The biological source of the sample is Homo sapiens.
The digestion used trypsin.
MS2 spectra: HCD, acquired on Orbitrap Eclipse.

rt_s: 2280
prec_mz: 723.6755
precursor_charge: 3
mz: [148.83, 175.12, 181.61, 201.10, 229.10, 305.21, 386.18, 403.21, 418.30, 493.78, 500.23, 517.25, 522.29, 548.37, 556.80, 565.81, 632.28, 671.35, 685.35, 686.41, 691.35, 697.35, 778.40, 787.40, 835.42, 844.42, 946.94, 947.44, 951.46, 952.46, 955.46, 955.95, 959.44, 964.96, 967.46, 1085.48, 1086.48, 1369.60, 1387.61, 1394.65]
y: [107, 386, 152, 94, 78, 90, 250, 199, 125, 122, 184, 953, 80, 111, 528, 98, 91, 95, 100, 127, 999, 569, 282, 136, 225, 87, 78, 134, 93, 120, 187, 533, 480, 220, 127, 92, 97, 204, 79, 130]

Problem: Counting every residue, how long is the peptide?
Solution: It has 16 residues.

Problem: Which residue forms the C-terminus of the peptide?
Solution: It is arginine (R).

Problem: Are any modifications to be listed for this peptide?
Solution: Yes. To report: a TMTpro tag on the N-terminus and phosphorylation on S8.

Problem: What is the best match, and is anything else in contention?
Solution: [TMTpro]-IERPGEGS[Phospho]PMVDNPMR
Conf.: very high, 99%
Other possibilities: none close

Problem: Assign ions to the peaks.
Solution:
mz,ion
175.12,y1
201.10,int PM-28
229.10,int PM
305.21,tag ion
386.18,y3-17
403.21,y3
418.30,b1
493.78,b6^2+
500.23,y4-17
517.25,y4
522.29,b7^2+
556.80,b8-98^2+
632.28,y5
686.41,b3-17
959.44,y8
1085.48,y10-98
1086.48,y10-98 iso1

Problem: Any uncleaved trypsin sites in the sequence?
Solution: The peptide contains none.

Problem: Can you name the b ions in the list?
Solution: b1, b6 and b7.

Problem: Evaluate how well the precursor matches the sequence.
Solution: That is an error of -1.5 ppm, since the calculated m/z is 723.6766.

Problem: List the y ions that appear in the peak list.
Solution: y1, y3, y4, y5 and y8.